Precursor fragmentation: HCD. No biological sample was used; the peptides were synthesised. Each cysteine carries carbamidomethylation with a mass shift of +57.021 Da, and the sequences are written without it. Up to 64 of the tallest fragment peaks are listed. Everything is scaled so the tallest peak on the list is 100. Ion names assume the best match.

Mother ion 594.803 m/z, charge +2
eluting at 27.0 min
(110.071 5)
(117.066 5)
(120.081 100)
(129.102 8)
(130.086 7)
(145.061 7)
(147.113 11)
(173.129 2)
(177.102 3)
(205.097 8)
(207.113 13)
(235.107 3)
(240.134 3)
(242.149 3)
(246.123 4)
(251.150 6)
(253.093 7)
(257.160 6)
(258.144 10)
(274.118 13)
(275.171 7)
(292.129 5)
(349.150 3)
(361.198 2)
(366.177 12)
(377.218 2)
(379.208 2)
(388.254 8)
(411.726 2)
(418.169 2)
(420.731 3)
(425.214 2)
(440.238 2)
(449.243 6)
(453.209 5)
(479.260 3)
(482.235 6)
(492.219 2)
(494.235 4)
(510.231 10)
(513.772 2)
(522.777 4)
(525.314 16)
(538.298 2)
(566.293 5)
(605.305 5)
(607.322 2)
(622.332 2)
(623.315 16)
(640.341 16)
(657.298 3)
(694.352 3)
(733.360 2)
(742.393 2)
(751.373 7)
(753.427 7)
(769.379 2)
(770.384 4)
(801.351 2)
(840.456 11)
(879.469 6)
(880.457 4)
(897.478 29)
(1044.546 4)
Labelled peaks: imm H 110.071, a2 117.066, imm F 120.081, y1-H2O 129.102, y1-NH3 130.086, b2 145.061, y1 147.113, internal FG-CO 177.102, internal FG 205.097, internal SF-CO 207.113, internal SF 235.107, internal LQ 242.149, internal HL 251.150, internal DH 253.093, y2-H2O 257.160, y2-NH3 258.144, b3-H2O 274.118, y2 275.171, b3 292.129, b4 349.150, internal IDH 366.177, y6^2 377.218, internal HLQ 379.208, y3 388.254, y7-H2O^2 411.726, b5-H2O 418.169, y7^2 420.731, y8-H2O^2 440.238, y8^2 449.243, internal SIDH 453.209, internal IDHL 479.260, internal DHLQ 494.235, y9-H2O^2 513.772, y9^2 522.777, y4 525.314, y10^2 566.293, y5-H2O 622.332, y5-NH3 623.315, y5 640.341, y6 753.427, b8 801.351, y7 840.456, y8-H2O 879.469, y8-NH3 880.457, y8 897.478, y9 1044.546
Best match: GSFGSIDHLQK (prob. 99%)
Mods: none
Molecular formula: C52H81N15O17
Monoisotopic mass: 1187.5935 Da
Matched intensity: 86%
Precursor neutral mass: 1187.591 Da
Residues whose order the peaks leave open: none